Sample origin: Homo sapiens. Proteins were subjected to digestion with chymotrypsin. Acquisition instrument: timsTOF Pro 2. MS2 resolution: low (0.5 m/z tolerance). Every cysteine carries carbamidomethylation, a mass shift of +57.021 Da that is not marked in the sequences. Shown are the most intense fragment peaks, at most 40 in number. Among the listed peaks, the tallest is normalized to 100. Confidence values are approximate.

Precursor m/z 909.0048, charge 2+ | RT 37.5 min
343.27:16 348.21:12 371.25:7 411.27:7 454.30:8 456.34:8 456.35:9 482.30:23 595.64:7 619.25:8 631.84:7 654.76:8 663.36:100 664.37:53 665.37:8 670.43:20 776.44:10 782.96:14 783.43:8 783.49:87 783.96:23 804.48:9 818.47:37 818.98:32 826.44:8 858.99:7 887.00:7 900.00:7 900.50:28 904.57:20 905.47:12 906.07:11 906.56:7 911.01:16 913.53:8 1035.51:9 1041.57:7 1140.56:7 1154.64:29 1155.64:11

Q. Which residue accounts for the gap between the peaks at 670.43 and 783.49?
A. The residue mass of leucine or isoleucine (L/I) is 113.08, which matches the gap of 113.06.

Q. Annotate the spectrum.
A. y6 (663.36), b7 (783.49), y6 13C (664.37), b15++ (818.47), b10 (1154.64), b6 (670.43), b3 (343.27), b14++ (782.96), y8 (905.47), b10 13C (1155.64), y7 (776.44), b4 (456.35), b9 (1041.57), precursor-H2O++ (900.00)

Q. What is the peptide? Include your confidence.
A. TKILDVLEEIPKNAAY, 0.99

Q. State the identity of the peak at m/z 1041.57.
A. m/z 1041.57 is b9: the first 9 residues (TKILDVLEE), charge 1+.

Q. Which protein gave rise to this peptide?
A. NADH dehydrogenase [ubiquinone] 1 alpha subcomplex subunit 5 (NDUFA5, Q16718), residues 29 to 44.